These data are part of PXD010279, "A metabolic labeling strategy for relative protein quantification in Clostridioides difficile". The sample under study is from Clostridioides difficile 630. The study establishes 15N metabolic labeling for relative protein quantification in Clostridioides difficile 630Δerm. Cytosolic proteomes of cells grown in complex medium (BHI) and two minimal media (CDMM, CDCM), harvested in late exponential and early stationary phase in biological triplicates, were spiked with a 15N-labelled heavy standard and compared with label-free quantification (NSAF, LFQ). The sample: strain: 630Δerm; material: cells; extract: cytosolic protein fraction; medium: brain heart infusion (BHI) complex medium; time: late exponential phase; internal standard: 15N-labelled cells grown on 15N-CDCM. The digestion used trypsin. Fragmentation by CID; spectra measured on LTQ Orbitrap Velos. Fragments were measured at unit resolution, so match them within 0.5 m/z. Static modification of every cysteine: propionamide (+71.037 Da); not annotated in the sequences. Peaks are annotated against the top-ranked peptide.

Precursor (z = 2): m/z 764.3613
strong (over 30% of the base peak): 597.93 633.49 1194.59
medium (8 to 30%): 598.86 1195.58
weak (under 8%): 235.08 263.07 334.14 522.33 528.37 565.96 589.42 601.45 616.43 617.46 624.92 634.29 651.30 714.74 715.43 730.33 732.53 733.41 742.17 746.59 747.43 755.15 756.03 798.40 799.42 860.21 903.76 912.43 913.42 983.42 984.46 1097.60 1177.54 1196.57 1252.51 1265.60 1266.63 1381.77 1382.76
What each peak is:
y4+: 522.33
y5+ +E: 651.30
y6+ +F: 798.40
y7+ +N: 912.43
y8+ +A: 983.42
y9+ +N: 1097.60
y10+ +P: 1194.59
y10++: 597.93
y11+ +A: 1265.60
y11++: 633.49
y12++ +Y: 714.74
b2+ +VY: 263.07
b3+ +A: 334.14
b6+ +PNA: 616.43
b7+ +N: 730.33
b12+: 1381.77
a2+: 235.08
b6+ isotope: 617.46
y6+ isotope: 799.42
y7+ isotope: 913.42
y8+ isotope: 984.46
y10+ isotope: 1195.58
y11+ isotope: 1266.63
b12+ isotope: 1382.76
Plausible peptides:
  VYAPNANFEM[Oxidation]VEK | 99%
Backbone bonds with an ion: 10 of 12
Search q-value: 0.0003
Precursor neutral mass: 1526.708 Da